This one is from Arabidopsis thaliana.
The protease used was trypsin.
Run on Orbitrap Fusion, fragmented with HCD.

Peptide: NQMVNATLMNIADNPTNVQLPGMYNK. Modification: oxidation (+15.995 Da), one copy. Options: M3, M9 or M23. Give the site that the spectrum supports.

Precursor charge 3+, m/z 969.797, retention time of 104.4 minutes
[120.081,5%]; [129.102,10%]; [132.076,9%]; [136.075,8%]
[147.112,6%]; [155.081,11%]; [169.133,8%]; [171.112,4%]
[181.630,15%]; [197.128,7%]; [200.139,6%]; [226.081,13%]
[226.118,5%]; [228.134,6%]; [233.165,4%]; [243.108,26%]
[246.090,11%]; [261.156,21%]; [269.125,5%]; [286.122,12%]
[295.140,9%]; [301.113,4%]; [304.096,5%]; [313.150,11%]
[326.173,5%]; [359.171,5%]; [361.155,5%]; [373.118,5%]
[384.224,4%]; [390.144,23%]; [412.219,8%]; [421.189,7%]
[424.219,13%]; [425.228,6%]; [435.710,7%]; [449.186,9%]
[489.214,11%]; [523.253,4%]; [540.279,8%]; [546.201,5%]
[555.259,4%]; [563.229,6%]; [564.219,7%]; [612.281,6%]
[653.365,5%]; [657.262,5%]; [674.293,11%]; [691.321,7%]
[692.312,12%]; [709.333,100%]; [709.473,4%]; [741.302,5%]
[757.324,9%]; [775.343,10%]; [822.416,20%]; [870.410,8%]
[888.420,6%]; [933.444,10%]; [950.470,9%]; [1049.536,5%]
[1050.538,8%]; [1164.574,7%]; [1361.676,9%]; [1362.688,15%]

Modified at M3: NQM(ox)VNATLMNIADNPTNVQLPGMYNK. Putting the modification on M3 matches b3 at 390.144, b4 at 489.214 and b6 at 674.293; putting it on M9 does not. Localization to M3 is in line with b3 at 390.144, y6 at 709.333 and y7 at 822.416; localization to M23 is not.

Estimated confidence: 99%
Peak labels: 129.102 [y1-H2O]; 136.075 [Imm-Y]; 147.112 [y1]; 155.081 [internal PG]; 200.139 [internal NI-CO]; 226.081 [b2-NH3]; 228.134 [internal NI]; 243.108 [b2]; 246.090 [internal MN]; 261.156 [y2]; 286.122 [internal PGM]; 295.140 [internal NPT-H2O]; 301.113 [internal ADN]; 313.150 [internal NPT]; 359.171 [internal LMN]; 361.155 [internal M(ox)VN]; 373.118 [b3-NH3]; 390.144 [b3]; 412.219 [internal PTNV]; 424.219 [y3]; 449.186 [internal PGMY]; 489.214 [b4]; 540.279 [internal PTNVQ]; 555.259 [y4]; 563.229 [internal PGMYN]; 612.281 [y5]; 653.365 [internal PTNVQL]; 657.262 [b6-NH3]; 674.293 [b6]; 692.312 [y6-NH3]; 709.333 [y6]; 757.324 [b7-H2O]; 775.343 [b7]; 822.416 [y7]; 870.410 [b8-H2O]; 888.420 [b8]; 933.444 [y8-NH3]; 950.470 [y8]; 1049.536 [y9]; 1361.676 [y12]